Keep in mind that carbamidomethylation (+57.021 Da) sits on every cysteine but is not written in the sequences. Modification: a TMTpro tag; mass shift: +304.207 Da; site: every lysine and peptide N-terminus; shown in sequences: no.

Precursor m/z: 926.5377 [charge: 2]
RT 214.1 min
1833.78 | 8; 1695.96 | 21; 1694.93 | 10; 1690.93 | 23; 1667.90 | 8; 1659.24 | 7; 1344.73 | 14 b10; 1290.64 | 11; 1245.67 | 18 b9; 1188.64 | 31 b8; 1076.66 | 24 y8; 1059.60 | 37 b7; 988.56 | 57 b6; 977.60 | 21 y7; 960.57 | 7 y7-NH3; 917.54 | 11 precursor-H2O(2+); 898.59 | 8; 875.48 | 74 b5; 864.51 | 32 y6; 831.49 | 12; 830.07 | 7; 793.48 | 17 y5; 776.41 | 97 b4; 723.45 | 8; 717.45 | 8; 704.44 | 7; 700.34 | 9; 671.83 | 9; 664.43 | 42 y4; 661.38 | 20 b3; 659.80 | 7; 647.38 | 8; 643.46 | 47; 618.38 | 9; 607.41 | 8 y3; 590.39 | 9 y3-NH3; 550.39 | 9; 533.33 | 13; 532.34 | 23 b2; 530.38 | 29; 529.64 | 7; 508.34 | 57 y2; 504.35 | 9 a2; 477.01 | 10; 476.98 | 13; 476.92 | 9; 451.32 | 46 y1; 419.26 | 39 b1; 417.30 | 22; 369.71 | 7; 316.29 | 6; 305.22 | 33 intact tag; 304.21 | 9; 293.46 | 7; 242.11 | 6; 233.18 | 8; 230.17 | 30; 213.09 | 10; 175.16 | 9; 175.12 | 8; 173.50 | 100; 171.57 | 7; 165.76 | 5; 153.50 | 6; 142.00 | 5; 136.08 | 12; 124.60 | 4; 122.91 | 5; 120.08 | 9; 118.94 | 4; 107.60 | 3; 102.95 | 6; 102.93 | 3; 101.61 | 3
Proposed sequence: NIEDVIAQ(deam)GVGK
Estimated confidence: high, 99%
Lower-ranked matches: none in contention
Mods: deamidation on Q8; Elemental formula: C69[13C]14H140N16[15N]4O26; Theoretical neutral mass: 1851.0599 Da; Backbone bonds with an ion: 11 of 11; Neutral mass: 1851.061 Da

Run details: Origin (species): Mus musculus. The sample was digested using trypsin. Which instrument and fragmentation? Orbitrap Fusion and HCD.